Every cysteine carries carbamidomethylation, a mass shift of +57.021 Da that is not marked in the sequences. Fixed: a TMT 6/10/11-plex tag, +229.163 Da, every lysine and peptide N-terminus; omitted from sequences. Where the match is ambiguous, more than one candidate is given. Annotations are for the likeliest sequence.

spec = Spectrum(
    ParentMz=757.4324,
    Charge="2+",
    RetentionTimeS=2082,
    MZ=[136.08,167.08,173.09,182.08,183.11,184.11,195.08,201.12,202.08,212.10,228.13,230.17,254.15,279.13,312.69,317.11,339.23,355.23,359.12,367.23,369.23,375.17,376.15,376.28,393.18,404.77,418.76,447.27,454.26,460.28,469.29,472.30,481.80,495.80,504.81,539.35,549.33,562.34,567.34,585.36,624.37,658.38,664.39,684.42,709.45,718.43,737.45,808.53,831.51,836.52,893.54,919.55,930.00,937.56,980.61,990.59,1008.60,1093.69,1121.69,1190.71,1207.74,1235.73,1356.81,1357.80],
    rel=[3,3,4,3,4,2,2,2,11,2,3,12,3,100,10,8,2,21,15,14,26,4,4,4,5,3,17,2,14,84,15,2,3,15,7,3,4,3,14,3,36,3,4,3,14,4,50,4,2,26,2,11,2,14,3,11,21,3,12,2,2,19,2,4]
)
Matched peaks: [(182.08, "y1"), (279.13, "y2"), (393.18, "y3"), (367.23, "b1"), (454.26, "b2"), (567.34, "b3"), (624.37, "b4"), (737.45, "b5"), (836.52, "b6"), (418.76, "b6^2"), (937.56, "b7"), (469.29, "b7^2"), (1008.60, "b8"), (504.81, "b8^2"), (1121.69, "b9"), (1235.73, "b10"), (375.17, "y3-H2O"), (376.15, "y3-NH3"), (549.33, "b3-H2O"), (919.55, "b7-H2O"), (460.28, "b7-H2O^2"), (990.59, "b8-H2O"), (495.80, "b8-H2O^2"), (658.38, "b11-NH3^2"), (339.23, "a1"), (539.35, "a3"), (709.45, "a5"), (808.53, "a6"), (980.61, "a8"), (1093.69, "a9"), (1207.74, "a10"), (173.09, "internal TA"), (183.11, "internal SI-H2O"), (184.11, "internal NP-CO"), (201.12, "internal SI"), (212.10, "internal NP"), (228.13, "internal LN"), (136.08, "imm(Y)"), (230.17, "cleaved tag")]
First choice: HSIGIVTALNPY (prob. 99%)
Modified residues: only the fixed ones; Theoretical neutral mass: 1512.8503 Da; Precursor mass error: -0.0 ppm; Measured neutral mass: 1512.850 Da; Peptide ends: one end was not made by the enzyme; Order not shown by the fragments: none

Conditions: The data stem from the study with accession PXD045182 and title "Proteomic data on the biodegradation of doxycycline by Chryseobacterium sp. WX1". The biological source of the sample is Chryseobacterium sp. P567. Conditions of this sample: strain: WX1; material: cells; time: 24 h; medium: doxycycline degradation medium. Digestion: trypsin. Fragmentation by HCD; spectra measured on Orbitrap Exploris 480.